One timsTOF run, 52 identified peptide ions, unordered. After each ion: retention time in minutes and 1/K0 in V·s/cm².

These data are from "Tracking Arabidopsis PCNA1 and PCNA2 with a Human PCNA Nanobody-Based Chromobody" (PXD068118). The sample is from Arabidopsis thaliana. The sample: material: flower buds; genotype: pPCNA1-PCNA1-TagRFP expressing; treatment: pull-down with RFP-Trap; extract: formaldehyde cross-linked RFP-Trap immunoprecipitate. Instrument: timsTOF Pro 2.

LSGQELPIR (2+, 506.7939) RT 29.5 min; 1/K0 = 0.839
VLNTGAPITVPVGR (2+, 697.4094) RT 45.0 min; 1/K0 = 0.983
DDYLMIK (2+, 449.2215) RT 38.0 min; 1/K0 = 0.811
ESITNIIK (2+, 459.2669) RT 36.5 min; 1/K0 = 0.818
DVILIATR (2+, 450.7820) RT 39.9 min; 1/K0 = 0.816
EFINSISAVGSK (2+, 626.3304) RT 39.0 min; 1/K0 = 0.929
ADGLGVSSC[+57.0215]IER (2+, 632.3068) RT 25.2 min; 1/K0 = 0.941
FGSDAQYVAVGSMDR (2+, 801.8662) RT 36.0 min; 1/K0 = 1.032
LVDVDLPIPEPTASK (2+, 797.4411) RT 63.8 min; 1/K0 = 1.046
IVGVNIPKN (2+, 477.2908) RT 28.7 min; 1/K0 = 0.803
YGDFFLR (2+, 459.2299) RT 48.2 min; 1/K0 = 0.800
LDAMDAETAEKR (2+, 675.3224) RT 15.2 min; 1/K0 = 1.008
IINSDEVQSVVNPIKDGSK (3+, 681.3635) RT 42.2 min; 1/K0 = 0.951
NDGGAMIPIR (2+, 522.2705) RT 32.4 min; 1/K0 = 0.842
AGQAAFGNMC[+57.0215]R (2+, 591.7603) RT 19.1 min; 1/K0 = 0.897
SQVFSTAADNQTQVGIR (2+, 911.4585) RT 32.5 min; 1/K0 = 1.103
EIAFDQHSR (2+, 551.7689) RT 15.9 min; 1/K0 = 0.871
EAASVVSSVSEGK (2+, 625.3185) RT 18.7 min; 1/K0 = 0.916
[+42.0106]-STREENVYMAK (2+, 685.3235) RT 17.4 min; 1/K0 = 1.015
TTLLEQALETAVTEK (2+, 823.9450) RT 73.5 min; 1/K0 = 1.076
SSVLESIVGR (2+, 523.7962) RT 48.6 min; 1/K0 = 0.840
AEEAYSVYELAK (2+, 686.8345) RT 39.4 min; 1/K0 = 0.974
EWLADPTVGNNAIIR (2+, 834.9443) RT 57.0 min; 1/K0 = 1.057
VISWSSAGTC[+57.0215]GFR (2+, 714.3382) RT 42.1 min; 1/K0 = 0.978
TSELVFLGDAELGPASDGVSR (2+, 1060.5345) RT 66.7 min; 1/K0 = 1.214
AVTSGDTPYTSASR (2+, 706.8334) RT 14.4 min; 1/K0 = 0.968
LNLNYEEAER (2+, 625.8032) RT 26.9 min; 1/K0 = 0.926
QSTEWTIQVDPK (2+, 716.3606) RT 40.7 min; 1/K0 = 1.013
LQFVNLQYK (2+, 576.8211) RT 48.7 min; 1/K0 = 0.909
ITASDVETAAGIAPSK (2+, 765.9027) RT 37.5 min; 1/K0 = 1.024
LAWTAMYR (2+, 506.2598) RT 43.5 min; 1/K0 = 0.818
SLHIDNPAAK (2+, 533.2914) RT 17.8 min; 1/K0 = 0.879
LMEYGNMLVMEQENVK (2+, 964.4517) RT 57.5 min; 1/K0 = 1.155
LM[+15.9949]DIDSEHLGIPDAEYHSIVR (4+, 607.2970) RT 50.9 min; 1/K0 = 0.912
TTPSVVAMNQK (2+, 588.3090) RT 19.7 min; 1/K0 = 0.897
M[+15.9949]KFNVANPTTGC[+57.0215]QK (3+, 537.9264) RT 16.5 min; 1/K0 = 0.773
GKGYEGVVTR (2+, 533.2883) RT 13.7 min; 1/K0 = 0.872
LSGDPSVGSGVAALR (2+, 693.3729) RT 33.9 min; 1/K0 = 0.964
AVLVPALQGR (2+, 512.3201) RT 41.8 min; 1/K0 = 0.847
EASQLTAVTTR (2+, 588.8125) RT 19.3 min; 1/K0 = 0.897
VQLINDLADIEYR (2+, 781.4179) RT 64.4 min; 1/K0 = 1.070
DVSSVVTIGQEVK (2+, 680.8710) RT 42.0 min; 1/K0 = 0.942
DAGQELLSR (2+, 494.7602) RT 21.8 min; 1/K0 = 0.826
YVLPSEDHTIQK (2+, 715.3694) RT 22.0 min; 1/K0 = 1.014
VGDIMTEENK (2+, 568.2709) RT 17.7 min; 1/K0 = 0.877
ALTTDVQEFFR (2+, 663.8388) RT 63.0 min; 1/K0 = 0.948
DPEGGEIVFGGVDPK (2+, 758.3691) RT 45.6 min; 1/K0 = 1.016
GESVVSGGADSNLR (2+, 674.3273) RT 16.9 min; 1/K0 = 0.938
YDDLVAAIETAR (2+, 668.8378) RT 55.1 min; 1/K0 = 0.972
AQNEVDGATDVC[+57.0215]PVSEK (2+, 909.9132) RT 19.9 min; 1/K0 = 1.103
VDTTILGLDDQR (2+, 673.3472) RT 44.0 min; 1/K0 = 0.975
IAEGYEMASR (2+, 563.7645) RT 17.2 min; 1/K0 = 0.868